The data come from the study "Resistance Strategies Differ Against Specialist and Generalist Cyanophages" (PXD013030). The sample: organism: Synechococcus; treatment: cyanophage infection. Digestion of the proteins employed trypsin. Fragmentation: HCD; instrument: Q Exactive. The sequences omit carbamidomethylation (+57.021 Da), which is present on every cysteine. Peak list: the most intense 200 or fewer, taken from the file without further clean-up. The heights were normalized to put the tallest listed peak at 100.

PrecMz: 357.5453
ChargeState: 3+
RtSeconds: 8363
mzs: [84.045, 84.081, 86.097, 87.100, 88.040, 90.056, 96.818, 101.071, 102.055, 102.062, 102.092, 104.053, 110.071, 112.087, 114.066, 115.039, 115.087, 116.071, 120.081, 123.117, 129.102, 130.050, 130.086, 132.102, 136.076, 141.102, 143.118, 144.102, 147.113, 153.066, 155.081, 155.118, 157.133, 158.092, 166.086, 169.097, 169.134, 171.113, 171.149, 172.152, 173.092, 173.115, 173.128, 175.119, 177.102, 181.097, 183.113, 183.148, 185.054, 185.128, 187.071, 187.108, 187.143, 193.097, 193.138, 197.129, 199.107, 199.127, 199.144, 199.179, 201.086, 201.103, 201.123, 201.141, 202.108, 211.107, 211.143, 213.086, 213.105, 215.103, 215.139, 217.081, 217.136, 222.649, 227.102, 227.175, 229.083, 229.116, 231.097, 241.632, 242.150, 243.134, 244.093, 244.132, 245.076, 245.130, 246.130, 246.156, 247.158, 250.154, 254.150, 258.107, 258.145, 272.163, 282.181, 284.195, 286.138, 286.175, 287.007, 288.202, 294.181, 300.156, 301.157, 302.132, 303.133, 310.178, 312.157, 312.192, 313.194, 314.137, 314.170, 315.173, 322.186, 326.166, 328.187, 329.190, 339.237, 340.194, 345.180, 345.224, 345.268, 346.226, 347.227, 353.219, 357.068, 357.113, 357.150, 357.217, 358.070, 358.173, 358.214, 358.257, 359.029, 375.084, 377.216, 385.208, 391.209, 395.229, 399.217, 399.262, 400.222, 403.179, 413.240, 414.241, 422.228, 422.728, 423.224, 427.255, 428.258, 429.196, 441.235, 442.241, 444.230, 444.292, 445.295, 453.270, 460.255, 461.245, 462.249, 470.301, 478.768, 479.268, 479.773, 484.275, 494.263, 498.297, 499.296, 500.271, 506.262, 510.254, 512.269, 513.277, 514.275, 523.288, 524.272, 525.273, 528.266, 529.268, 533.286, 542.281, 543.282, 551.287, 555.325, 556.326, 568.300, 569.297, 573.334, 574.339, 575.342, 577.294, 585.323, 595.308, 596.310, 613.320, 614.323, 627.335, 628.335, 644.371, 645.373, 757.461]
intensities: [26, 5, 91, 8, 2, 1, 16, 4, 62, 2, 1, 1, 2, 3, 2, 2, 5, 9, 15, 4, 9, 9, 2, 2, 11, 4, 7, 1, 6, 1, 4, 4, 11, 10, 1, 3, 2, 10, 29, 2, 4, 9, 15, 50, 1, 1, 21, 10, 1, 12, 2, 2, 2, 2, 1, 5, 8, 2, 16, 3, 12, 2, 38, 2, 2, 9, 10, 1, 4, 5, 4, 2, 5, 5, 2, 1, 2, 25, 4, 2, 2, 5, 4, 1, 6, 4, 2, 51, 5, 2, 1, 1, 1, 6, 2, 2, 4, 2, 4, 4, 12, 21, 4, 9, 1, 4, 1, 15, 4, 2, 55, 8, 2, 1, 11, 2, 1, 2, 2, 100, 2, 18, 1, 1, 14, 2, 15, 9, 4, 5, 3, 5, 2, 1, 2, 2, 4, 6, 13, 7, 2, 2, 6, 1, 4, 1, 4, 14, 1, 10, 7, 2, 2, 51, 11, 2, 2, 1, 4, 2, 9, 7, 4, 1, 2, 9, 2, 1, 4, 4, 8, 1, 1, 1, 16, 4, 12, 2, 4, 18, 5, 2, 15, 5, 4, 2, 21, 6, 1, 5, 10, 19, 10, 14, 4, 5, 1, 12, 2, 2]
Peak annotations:
- 175.119: y1
- 246.156: y2
- 345.224: y3
- 173.115: y3++
- 444.292: y4
- 222.649: y4++
- 573.334: y5
- 644.371: y6
- 757.461: y7
- 199.144: b2
- 314.170: b3
- 427.255: b4
- 498.297: b5
- 627.335: b6
- 158.092: y1-NH3
- 555.325: y5-H2O
- 171.149: a2
- 286.175: a3
- 399.262: a4
- 143.118: int(VA-CO)
- 157.133: int(LA-CO)
- 171.113: int(VA)
- 173.092: int(AE-CO)
- 185.128: int(LA)
- 187.108: int(VD-CO)
- 201.086: int(AE)
- 201.123: int(DL-CO)
- 215.103: int(VD)
- 229.116: int(DL)
- 300.156: int(DLA)
- 328.187: int(VDL)
- 413.240: int(LAEV)
- 429.196: int(DLAE)
- 84.045: imm. E-H2O
- 86.097: imm. L/I
- 88.040: imm. D
- 102.055: imm. E
- 112.087: imm. R-NH3
- 87.100: imm. L/I isotope
- 172.152: a2 isotope
- 247.158: y2 isotope
- 301.157: int(DLA) isotope
- 315.173: b3 isotope
- 329.190: int(VDL) isotope
- 346.226: y3 isotope
- 347.227: y3 2nd isotope
- 414.241: int(LAEV) isotope
- 428.258: b4 isotope
- 445.295: y4 isotope
- 499.296: b5 isotope
- 556.326: y5-H2O isotope
- 574.339: y5 isotope
- 575.342: y5 2nd isotope
- 628.335: b6 isotope
- 645.373: y6 isotope
Proposed sequence: VVDLAEVVAR (0.99)
Calculated mass: 1069.6132 Da
Error: +0.8 ppm
Explained intensity: 58%
Precursor neutral mass: 1069.614 Da